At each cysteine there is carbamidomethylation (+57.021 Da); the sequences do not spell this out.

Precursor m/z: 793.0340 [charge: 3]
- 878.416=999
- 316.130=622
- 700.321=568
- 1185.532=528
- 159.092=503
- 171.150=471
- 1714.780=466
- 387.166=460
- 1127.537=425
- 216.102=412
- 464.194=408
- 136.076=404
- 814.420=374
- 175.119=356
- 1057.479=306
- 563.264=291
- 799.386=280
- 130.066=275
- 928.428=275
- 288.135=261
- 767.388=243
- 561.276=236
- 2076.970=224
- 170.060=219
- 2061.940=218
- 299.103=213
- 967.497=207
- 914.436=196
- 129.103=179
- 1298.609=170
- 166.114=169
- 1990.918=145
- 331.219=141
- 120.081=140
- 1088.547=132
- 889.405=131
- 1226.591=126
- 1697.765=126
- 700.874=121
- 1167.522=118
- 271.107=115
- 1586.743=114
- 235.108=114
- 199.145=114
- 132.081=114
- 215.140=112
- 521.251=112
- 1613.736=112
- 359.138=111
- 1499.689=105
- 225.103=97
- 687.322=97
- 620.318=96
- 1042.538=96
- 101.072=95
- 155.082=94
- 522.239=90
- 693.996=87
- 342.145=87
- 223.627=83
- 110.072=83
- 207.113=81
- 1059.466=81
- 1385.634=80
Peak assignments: y1 +R at 175.12; y3 +CE at 464.19; y4 +V at 563.26; y5 +H at 700.32; y6 +V at 799.39; y7 +E at 928.43; y8 +E at 1057.48; y9 +Q at 1185.53; y10 +I at 1298.61; y11 +S at 1385.63; y12 +N at 1499.69; y13 +N at 1613.74; y14 +T at 1714.78; y15^2+ +I at 914.44; y16 +Y at 1990.92; y17 +A at 2061.94; b2 +WE at 316.13; b3 +A at 387.17; b7 at 878.42; y5-NH3^2+ at 342.15; y9-H2O at 1167.52; y14-NH3 at 1697.77; a2 at 288.14; int AY-CO at 207.11; int IT at 215.14; int AY at 235.11; imm Q at 101.07; imm H at 110.07; imm Y at 136.08; imm W at 159.09
Proposed sequence: WEAYITNNSIQEEVHVCER
How sure: 99%
Molecular formula: C102H153N29O35S; Calculated mass: 2376.0805 Da; Error: -0.1 ppm; Bonds covered: 16 of 18; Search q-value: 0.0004

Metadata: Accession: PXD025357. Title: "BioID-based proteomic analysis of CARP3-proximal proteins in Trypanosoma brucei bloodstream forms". The sample under study is from Trypanosoma brucei. Conditions of this sample: material: cells; time: bloodstream form. Protease used: trypsin. Measured on Q Exactive. Charge deconvolution was applied to those fragments whose charge was readable.